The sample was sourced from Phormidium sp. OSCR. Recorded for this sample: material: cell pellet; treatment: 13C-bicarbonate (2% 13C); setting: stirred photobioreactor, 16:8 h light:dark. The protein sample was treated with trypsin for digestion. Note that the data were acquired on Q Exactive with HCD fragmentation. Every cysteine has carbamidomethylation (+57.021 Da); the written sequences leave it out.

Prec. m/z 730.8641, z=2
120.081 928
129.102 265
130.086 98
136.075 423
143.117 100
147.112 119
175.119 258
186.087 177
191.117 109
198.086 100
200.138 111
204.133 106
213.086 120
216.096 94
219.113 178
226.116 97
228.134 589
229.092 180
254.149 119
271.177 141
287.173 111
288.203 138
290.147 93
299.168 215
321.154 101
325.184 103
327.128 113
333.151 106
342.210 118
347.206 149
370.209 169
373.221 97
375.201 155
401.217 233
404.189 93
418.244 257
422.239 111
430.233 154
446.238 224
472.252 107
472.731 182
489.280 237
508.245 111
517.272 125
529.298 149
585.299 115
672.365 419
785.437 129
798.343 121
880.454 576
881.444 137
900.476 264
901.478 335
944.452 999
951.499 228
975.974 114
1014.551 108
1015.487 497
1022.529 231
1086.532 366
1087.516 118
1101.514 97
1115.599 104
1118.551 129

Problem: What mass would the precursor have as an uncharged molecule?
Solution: From (m/z − 1.00728) × 2 we get 1459.714 Da.

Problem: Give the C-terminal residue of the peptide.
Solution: K, that is, lysine.

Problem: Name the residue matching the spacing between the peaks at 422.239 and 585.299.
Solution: A gap of 163.060 fits tyrosine (Y), residue mass 163.063.

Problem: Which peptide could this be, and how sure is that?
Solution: GGLFAAPDFYM[Oxidation]KK - 99%

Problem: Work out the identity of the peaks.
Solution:
| m/z | ion |
|---|---|
| 120.081 | Imm-F |
| 129.102 | y1-H2O |
| 130.086 | y1-NH3 |
| 136.075 | Imm-Y |
| 147.112 | y1 |
| 200.138 | a3 |
| 228.134 | b3 |
| 290.147 | int FAA |
| 347.206 | a4 |
| 375.201 | b4 |
| 418.244 | a5 |
| 422.239 | y3 |
| 446.238 | b5 |
| 472.731 | y7++ |
| 489.280 | a6 |
| 508.245 | y8++ |
| 517.272 | b6 |
| 585.299 | y4 |
| 798.343 | int PDFYM[Oxidation]K |
| 880.454 | y7-CH4SO |
| 944.452 | y7 |
| 1015.487 | y8 |
| 1022.529 | y9-CH4SO |
| 1086.532 | y9 |

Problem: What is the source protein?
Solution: D-fructose 1,6-bisphosphatase class 2/sedoheptulose 1,7-bisphosphatase (NIES30_07560, A0A1U7J7E5, Phormidium tenue), residues 122 to 134.

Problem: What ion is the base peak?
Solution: The identity of the m/z 944.452 peak is y7: the last 7 residues (PDFYMKK), charge 1+.

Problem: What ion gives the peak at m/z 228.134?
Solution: Peak m/z 228.134 -> b3: the first 3 residues (GGL), charge 1+.